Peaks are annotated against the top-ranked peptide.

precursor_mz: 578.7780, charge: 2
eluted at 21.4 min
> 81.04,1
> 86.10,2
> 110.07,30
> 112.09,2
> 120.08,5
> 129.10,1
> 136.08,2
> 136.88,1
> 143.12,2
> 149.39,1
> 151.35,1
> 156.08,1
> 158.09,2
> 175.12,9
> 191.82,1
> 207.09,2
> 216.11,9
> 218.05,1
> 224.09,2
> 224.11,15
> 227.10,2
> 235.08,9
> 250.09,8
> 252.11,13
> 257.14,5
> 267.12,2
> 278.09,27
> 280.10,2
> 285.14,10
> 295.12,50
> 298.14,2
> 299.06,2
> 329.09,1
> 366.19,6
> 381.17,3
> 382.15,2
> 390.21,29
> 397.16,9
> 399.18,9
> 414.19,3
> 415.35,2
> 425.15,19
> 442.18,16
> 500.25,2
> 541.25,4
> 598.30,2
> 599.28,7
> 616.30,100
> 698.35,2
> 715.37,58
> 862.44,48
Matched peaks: 175.12 y1 +R, 390.21 y4 +AGS, 616.30 y6 +PE, 715.37 y7 +V, 862.44 y8 +F, 500.25 y9(2+) +H, 295.12 b2 +[Carbamyl]-NH, 442.18 b3 +F, 541.25 b4 +V, 158.09 y1-17, 598.30 y6-18, 599.28 y6-17, 698.35 y7-17, 278.09 b2-17, 425.15 b3-17, 267.12 a2, 414.19 a3, 227.10 internal PE, 257.14 internal HF-28, 285.14 internal HF, 298.14 internal PEA, 110.07 imm. H, 112.09 imm. R-17, 120.08 imm. F
ID: [Carbamyl]-NHFVPEAGSR
Confidence in the match: 85%
Runners-up: other (prob. 15%)
Modifications: carbamylation on the N-terminus
Theoretical neutral mass: 1155.5421 Da
Bond coverage: 6 of 9
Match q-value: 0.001

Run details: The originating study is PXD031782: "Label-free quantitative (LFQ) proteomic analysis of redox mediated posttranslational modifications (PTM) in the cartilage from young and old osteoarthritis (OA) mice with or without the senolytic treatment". Derived from Mus musculus. Recorded for this sample: strain: C57BL/6; material: knee joint cartilage; health: osteoarthritis (anterior cruciate ligament transection). The protease here was trypsin. Spectra were acquired on Q Exactive HF.